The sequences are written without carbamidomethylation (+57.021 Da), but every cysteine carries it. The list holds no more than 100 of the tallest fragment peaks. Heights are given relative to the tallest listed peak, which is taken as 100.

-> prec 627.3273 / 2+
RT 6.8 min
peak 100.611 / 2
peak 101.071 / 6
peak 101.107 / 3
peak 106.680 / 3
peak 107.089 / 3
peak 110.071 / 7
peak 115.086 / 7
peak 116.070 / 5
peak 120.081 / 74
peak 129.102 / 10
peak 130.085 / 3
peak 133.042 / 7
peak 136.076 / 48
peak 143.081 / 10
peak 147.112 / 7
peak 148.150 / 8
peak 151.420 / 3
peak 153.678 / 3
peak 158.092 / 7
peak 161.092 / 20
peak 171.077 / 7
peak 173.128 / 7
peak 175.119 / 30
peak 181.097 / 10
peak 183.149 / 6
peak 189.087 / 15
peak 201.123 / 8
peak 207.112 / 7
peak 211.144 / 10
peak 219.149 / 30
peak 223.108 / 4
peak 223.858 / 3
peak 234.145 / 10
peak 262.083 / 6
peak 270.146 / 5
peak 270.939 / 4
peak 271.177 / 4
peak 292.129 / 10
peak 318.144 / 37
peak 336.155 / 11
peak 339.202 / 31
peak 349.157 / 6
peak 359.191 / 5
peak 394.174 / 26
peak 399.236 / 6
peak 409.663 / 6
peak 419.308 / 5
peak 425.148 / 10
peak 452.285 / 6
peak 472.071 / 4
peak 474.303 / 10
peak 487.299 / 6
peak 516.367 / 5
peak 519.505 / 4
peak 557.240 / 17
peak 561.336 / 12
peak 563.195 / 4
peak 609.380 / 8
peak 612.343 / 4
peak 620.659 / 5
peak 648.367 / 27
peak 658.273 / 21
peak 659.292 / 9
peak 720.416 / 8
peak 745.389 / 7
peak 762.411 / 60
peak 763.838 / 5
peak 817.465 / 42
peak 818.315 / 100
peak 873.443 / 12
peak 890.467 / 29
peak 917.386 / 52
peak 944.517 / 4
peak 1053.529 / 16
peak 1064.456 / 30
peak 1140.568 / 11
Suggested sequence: LSYQNSSSIVR (prob. 0.99)
Modified residues: none | Molecular formula: C53H88N16O19 | Calculated mass: 1252.6412 Da | Precursor error: -0.9 ppm | Share of listed intensity explained: 27% | Cleavages seen: 8 of 10 | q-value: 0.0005 | Neutral mass: 1252.640 Da
Assigned peaks: y1 = 175.119; y4 = 474.303; y5 = 561.336; y6 = 648.367; y7 = 762.411; y8 = 890.467; y9 = 1053.529; y10 = 1140.568; b2 = 201.123; y1-NH3 = 158.092; y7-NH3 = 745.389; y8-NH3 = 873.443; a2 = 173.128; Q immonium = 101.071; Y immonium = 136.076

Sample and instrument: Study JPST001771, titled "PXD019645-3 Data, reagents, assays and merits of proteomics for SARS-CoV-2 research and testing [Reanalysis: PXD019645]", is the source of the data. Experimental condition: material: cells. Protease: trypsin. Mass spectrometer: Orbitrap Fusion Lumos.